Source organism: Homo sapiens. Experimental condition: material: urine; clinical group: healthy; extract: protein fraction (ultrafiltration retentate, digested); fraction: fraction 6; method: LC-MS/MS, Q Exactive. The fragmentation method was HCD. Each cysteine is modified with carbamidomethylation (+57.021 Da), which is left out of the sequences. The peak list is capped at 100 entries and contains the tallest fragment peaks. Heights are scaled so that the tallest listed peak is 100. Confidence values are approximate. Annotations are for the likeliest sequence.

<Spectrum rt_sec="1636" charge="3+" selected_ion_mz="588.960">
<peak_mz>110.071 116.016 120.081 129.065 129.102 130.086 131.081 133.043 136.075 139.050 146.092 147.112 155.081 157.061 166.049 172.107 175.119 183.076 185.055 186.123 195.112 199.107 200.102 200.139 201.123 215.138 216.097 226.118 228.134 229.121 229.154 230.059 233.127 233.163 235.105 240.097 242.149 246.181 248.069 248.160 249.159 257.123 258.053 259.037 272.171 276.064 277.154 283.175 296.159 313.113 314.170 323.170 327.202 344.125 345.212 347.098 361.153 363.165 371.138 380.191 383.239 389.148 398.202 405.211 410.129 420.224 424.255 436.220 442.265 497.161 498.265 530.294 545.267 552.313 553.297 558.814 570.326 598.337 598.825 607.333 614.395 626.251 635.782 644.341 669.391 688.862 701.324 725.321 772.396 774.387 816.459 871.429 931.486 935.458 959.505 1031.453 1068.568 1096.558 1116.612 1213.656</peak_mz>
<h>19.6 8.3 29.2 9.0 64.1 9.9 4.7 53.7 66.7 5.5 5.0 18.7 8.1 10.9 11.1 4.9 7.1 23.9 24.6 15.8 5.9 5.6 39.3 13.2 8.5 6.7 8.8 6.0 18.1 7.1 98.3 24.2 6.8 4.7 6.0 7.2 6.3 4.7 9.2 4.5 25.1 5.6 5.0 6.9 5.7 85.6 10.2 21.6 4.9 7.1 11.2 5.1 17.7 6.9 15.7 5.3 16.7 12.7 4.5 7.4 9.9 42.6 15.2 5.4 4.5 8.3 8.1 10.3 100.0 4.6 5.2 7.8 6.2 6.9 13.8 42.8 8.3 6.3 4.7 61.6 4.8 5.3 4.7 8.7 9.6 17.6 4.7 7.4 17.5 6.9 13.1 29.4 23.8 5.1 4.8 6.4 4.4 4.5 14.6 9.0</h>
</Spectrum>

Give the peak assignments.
{"147.112": "y1+", "248.160": "y2+", "345.212": "y3+", "442.265": "y4+", "570.326": "y5+", "669.391": "y6+", "816.459": "y7+", "931.486": "y8+", "530.294": "y9++", "1213.656": "y11+", "607.333": "y11++", "688.862": "y12++", "276.064": "b2+", "389.148": "b3+", "129.102": "y1-H2O+", "130.086": "y1-NH3+", "327.202": "y3-H2O+", "424.255": "y4-H2O+", "552.313": "y5-H2O+", "553.297": "y5-NH3+", "277.154": "y5-NH3++", "258.053": "b2-H2O+", "371.138": "b3-H2O+", "133.043": "a1+", "248.069": "a2+", "361.153": "a3+", "155.081": "int(PG)", "186.123": "int(GK)", "195.112": "int(PP)", "199.107": "int(PT)", "200.139": "int(VQ-CO)", "226.118": "int(QP)", "228.134": "int(VQ)", "283.175": "int(PGK)", "296.159": "int(PPT)", "323.170": "int(QPP)", "398.202": "int(PGKD)", "545.267": "int(PGKDF)", "644.341": "int(PGKDFV)", "120.081": "imm(F)", "136.075": "imm(Y)"}

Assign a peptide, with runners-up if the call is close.
CDIYPGKDFVQPPTK (confidence 0.99)

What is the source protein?
Kininogen-1 (KNG1, P01042), residues 248 to 262.

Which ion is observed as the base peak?
m/z 442.265 is identified as y4+, representing the last 4 residues (PPTK), charge 1+.

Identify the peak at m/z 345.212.
The signal at m/z 345.212 corresponds to y3+, namely the last 3 residues (PTK), charge 1+.

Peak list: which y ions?
y1, y2, y3, y4, y5, y6, y7, y8, y9, y11 and y12.